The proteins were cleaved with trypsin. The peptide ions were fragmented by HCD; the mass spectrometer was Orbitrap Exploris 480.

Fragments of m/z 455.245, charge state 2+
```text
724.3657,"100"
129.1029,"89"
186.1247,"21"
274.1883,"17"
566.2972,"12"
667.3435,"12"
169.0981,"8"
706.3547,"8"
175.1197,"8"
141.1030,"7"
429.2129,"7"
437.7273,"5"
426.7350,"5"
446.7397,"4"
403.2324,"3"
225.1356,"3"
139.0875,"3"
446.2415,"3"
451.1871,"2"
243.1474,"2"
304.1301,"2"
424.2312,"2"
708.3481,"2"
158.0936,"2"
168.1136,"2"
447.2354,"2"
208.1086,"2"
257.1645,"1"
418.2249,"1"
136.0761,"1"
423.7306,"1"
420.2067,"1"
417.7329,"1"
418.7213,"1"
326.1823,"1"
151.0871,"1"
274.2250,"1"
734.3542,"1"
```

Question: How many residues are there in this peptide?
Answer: A total of 8 residues.

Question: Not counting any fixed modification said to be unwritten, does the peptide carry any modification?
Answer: No, nothing to report.

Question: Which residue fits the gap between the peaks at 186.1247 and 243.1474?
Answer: The spacing comes out at 57.0227. That corresponds to glycine (G), residue mass 57.0215.

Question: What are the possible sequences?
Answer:
  GKGTYEVR	0.99

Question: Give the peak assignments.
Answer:
mz,ion
175.1197,y1+
274.1883,y2+
403.2324,y3+
566.2972,y4+
667.3435,y5+
724.3657,y6+
426.7350,y7++
186.1247,b2+
243.1474,b3+
158.0936,y1-NH3+
257.1645,y2-NH3+
706.3547,y6-H2O+
417.7329,y7-H2O++
418.2249,y7-NH3++
168.1136,b2-H2O+
169.0981,b2-NH3+
225.1356,b3-H2O+
326.1823,b4-H2O+
446.2415,parent-H2O++
451.1871,GTYE internal
136.0761,imm Y

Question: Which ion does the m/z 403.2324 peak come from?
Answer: Peak m/z 403.2324 -> y3+: the last 3 residues (EVR), charge 1+.